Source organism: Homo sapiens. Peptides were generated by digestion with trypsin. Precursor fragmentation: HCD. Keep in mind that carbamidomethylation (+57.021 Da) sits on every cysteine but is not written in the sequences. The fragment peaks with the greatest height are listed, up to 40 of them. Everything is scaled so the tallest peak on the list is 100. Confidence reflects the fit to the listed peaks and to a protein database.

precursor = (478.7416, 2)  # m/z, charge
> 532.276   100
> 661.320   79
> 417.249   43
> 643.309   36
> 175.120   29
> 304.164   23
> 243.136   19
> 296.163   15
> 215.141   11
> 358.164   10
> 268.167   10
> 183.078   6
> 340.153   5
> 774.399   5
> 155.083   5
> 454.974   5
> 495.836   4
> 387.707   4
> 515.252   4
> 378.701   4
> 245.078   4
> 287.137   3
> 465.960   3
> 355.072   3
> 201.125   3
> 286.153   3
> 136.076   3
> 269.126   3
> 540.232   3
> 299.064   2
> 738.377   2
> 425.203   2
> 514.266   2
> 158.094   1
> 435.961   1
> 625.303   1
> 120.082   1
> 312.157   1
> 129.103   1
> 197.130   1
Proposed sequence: [Gln->pyro-Glu]-QALEDLER
Probability correct: 99%
Mods: cyclisation to pyroglutamate on the N-terminus
Formula: C40H65N11O16
Calculated monoisotopic mass: 955.4611 Da
Mass error: +7.9 ppm
Bonds covered: 6 of 7
Precursor neutral mass: 955.469 Da
Order not shown by the fragments: Q1-A2
Marked peaks: 175.12 is y1; 304.16 is y2; 417.25 is y3; 532.28 is y4; 661.32 is y5; 774.40 is y6; 387.71 is y6²⁺; 183.08 is b2; 296.16 is b3; 425.20 is b4; 540.23 is b5; 158.09 is y1-NH3; 286.15 is y2-H2O; 287.14 is y2-NH3; 514.27 is y4-H2O; 515.25 is y4-NH3; 643.31 is y5-H2O; 378.70 is y6-H2O²⁺; 155.08 is a2; 268.17 is a3; 215.14 is internal-LE-CO; 243.14 is internal-LE; 245.08 is internal-ED; 340.15 is internal-LED-H2O; 358.16 is internal-LED